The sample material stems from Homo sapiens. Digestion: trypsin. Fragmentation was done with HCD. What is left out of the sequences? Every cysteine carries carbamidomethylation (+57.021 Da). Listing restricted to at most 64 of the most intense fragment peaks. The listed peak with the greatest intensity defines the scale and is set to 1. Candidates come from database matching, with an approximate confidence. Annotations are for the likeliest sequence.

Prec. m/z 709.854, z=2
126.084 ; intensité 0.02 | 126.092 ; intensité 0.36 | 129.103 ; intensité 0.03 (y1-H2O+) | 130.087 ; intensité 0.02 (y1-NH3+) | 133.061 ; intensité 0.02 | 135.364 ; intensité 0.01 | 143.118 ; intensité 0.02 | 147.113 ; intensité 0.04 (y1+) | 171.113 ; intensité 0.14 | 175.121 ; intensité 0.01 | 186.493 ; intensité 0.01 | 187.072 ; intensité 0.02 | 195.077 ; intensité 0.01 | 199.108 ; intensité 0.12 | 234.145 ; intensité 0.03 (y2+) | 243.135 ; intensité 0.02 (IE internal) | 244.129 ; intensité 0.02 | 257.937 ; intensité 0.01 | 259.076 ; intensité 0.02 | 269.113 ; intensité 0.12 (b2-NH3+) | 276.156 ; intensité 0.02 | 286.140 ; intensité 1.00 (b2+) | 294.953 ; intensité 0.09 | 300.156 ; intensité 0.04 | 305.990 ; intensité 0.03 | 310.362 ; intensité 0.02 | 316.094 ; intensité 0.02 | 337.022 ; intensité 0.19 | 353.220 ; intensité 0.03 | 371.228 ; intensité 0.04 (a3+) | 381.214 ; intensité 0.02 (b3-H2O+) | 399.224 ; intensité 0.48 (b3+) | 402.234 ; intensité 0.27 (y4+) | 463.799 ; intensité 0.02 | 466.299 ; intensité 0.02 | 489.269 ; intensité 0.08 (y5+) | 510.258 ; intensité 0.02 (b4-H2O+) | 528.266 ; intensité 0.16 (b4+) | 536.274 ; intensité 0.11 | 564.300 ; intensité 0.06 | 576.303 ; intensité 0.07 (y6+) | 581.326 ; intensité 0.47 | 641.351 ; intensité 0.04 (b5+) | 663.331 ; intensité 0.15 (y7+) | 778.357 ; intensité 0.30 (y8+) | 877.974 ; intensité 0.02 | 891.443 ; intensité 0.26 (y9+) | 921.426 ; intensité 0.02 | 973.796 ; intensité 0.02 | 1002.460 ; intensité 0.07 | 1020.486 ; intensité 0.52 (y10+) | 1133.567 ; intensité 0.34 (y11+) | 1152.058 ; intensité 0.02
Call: (ac)-DKIELDSSSPASK
Match confidence: 98%
Alternative assignments: none close
Modified residues: acetylation on the N-terminus
Molecular formula: C59H99N15O25
Share of listed intensity explained: 66%
Bonds covered: 10 of 12
From protein: Cyclin-dependent kinase 2-interacting protein (CINP, Q9BW66)
Protein positions: 62-74
Protein's organism: Homo sapiens
Neutral mass: 1417.693 Da
Order taken from the database: D1-K2, P10-A11